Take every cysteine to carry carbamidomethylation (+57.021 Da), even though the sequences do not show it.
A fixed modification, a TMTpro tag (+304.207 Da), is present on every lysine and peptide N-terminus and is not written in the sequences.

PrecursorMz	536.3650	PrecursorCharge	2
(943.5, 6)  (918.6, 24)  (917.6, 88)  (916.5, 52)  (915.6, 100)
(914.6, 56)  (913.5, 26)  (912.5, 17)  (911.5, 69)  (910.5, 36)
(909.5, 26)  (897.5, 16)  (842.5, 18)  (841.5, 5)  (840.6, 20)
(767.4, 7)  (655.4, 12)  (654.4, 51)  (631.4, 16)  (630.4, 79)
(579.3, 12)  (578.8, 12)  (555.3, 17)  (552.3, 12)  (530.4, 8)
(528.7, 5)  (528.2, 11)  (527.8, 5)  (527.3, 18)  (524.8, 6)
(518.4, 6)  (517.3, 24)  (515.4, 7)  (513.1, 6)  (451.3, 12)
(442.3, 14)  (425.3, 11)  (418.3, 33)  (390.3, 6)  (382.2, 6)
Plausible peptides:
1. LVLPLGR: 99%
PTMs: only the fixed ones
Chemical formula: C44[13C]7H91N11[15N]2O11
Explained intensity: 35%
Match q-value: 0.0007
Order not shown by the fragments: P4-L5
Peaks accounted for: 442.3 -> y4; 555.3 -> y5 +L; 654.4 -> y6 +V; 418.3 -> b1 +L; 517.3 -> b2 +V; 630.4 -> b3 +L; 840.6 -> b5 +PL; 897.5 -> b6 +G; 425.3 -> y4-NH3; 390.3 -> a1; 527.3 -> precursor-H2O 2+; 518.4 -> b2 isotope; 631.4 -> b3 isotope; 655.4 -> y6 isotope; 841.5 -> b5 isotope

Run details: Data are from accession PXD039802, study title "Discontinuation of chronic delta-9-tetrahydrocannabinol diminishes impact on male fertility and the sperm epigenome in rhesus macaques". Taxonomy: Macaca mulatta. The sample: run type: fraction series; material: seminal fluid; mixed conditions: pre-THC, moderate THC, heavy THC and post-discontinuation samples plus pooled reference. enzyme=trypsin. Mass spectrometer: Orbitrap Fusion. Fragments were measured at unit resolution, so match them within 0.5 m/z.